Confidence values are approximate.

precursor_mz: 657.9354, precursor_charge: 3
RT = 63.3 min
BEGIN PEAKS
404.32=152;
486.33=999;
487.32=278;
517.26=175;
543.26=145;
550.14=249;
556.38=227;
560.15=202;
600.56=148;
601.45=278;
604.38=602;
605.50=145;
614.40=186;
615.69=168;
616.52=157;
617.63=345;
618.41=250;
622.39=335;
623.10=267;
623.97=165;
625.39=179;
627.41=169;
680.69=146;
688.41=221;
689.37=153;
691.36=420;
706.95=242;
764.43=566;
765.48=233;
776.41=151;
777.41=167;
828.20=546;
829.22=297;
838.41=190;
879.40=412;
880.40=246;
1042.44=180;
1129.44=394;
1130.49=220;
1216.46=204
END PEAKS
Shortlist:
1. C(+57.02)ENGVQGNC(+57.02)DFSSIDNR [0.99]
Modifications: carbamidomethylation on C1 and carbamidomethylation on C9 | Calculated mass: 1970.7847 Da | Precursor error: -0.2 ppm | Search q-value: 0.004 | Stretches of unproven order: C1-V5, N8-D10, I14-R17
Assignments: {"y3 or b3": 404.32, "y4": 517.26, "b5-17": 543.26, "b5": 560.15, "y5": 604.38, "y5 13C": 605.50, "y10^2": 614.40, "b6": 688.41, "y6": 691.36, "y12^2": 706.95, "y7": 838.41}

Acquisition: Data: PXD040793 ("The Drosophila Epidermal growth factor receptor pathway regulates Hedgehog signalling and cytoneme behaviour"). Organism(s): Drosophila melanogaster. Recorded for this sample: material: whole larvae; genotype: act-Gal4, Gal80ts > UAS-Ihog-RFP; treatment: RFP-Trap pull-down of Ihog-RFP; time: 18 h transgene expression; extract: RFP-Trap immunoprecipitate. Digested with trypsin. The instrument was LTQ Orbitrap Velos, and the fragmentation method was CID. Fragment tolerance: 0.5 m/z.